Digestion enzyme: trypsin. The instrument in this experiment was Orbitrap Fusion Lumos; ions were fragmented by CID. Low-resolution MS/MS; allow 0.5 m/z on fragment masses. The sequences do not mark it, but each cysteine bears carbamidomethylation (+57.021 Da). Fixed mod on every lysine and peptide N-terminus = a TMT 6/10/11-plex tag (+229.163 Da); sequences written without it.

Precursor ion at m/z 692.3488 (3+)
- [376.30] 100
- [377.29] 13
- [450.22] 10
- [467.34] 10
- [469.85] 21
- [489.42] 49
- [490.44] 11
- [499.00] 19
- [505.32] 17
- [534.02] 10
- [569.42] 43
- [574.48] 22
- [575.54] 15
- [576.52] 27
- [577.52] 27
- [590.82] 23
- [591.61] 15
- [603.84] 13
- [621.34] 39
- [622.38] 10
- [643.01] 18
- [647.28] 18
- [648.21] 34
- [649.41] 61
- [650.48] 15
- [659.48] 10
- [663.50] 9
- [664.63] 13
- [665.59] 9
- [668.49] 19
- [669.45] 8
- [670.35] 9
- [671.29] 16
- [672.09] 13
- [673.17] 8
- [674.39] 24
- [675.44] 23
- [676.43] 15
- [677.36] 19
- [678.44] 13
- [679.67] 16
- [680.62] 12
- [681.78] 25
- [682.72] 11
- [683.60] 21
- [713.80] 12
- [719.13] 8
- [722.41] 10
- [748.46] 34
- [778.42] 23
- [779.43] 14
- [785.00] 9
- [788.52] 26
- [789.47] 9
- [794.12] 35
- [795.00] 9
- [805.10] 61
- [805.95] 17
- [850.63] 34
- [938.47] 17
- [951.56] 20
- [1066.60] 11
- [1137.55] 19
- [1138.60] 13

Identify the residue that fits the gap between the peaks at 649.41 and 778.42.
gap=129.01; residue=glutamate (E); residue mass=129.04

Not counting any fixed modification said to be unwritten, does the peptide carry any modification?
Nope.

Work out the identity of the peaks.
y1 = 376.30 | y1 isotope = 377.29 | y2 = 489.42 | y2 isotope = 490.44 | y6^2 = 505.32 | b7^2 = 534.02 | b8^2 = 569.42 | y3 = 649.41 | y3 isotope = 650.48 | a4 = 659.48 | b10^2 = 713.80 | y4 = 778.42 | y4 isotope = 779.43 | b11-H2O^2 = 785.00 | b5 = 788.52 | b5 isotope = 789.47 | b11^2 = 794.12 | b12^2 = 850.63 | y5 = 938.47 | b6 = 951.56 | b7 = 1066.60 | b8 = 1137.55 | b8 isotope = 1138.60

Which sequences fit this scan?
SAWLTYDACECLK 99%